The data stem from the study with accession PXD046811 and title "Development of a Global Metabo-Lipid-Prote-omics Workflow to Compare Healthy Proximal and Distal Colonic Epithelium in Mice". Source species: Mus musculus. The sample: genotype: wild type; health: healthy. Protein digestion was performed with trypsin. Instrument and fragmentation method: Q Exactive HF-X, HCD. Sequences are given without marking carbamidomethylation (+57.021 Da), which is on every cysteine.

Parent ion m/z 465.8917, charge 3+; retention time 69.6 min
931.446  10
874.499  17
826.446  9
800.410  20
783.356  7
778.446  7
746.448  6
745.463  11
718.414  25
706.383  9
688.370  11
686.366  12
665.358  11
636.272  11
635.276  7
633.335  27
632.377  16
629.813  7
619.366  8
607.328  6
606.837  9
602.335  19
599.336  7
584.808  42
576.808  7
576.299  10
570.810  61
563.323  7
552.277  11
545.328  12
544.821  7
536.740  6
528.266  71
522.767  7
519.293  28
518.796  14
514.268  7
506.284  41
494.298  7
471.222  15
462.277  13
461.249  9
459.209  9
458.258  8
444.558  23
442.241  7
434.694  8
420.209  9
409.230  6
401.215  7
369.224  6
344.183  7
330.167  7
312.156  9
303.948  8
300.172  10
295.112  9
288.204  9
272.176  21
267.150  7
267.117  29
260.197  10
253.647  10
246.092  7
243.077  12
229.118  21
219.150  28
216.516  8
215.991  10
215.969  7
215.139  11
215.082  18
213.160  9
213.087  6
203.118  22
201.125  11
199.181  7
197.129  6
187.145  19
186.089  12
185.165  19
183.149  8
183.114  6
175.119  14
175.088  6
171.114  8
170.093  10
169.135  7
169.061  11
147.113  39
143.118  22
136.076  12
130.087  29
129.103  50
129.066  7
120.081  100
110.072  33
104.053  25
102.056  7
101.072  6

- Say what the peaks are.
  147.113 -> y1 | 260.197 -> y2 | 462.277 -> y4 | 599.336 -> y5 | 300.172 -> y5 2+ | 686.366 -> y6 | 800.410 -> y7 | 931.446 -> y8 | 522.767 -> y9 2+ | 295.112 -> b2 | 129.103 -> y1-H2O | 130.087 -> y1-NH3 | 267.117 -> a2 | 444.558 -> precursor-CH4SO 3+ | 104.053 -> immonium M | 110.072 -> immonium H | 120.081 -> immonium F

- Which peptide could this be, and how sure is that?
    M[Oxidation]FGLMNSHAMLK (confident)